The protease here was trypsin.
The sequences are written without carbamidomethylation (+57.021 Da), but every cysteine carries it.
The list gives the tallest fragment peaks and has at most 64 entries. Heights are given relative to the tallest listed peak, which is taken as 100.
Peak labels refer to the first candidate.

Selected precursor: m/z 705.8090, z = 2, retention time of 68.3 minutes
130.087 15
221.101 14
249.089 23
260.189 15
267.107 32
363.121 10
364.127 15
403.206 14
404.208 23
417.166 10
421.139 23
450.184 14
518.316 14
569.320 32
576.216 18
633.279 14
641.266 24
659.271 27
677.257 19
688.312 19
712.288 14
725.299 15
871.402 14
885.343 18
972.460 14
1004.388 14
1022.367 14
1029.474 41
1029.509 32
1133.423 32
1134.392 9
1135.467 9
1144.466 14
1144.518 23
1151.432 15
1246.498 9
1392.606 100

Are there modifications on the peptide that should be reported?
No, none.

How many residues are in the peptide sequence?
A total of 12 residues.

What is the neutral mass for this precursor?
1409.603 Da, where the mass equals 2 times (m/z − 1.00728).

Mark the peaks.
871.402 y7, 972.460 y8, 1029.474 y9, 1144.518 y10, 267.107 b2, 677.257 b6, 1022.367 b9, 1151.432 b10, 576.216 b10++, 130.087 y1-NH3, 364.127 b3-H2O, 421.139 b4-H2O, 1004.388 b9-H2O, 1133.423 b10-H2O, 1246.498 b11-H2O

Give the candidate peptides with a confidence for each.
EHDGTHSEEELK
Conf.: 99%

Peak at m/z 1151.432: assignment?
The peak at m/z 1151.432 is assigned to b10, which represents the first 10 residues (EHDGTHSEEE), charge 1+.

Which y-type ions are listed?
y7, y8, y9 and y10.

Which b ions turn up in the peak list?
b2, b6, b9 and b10.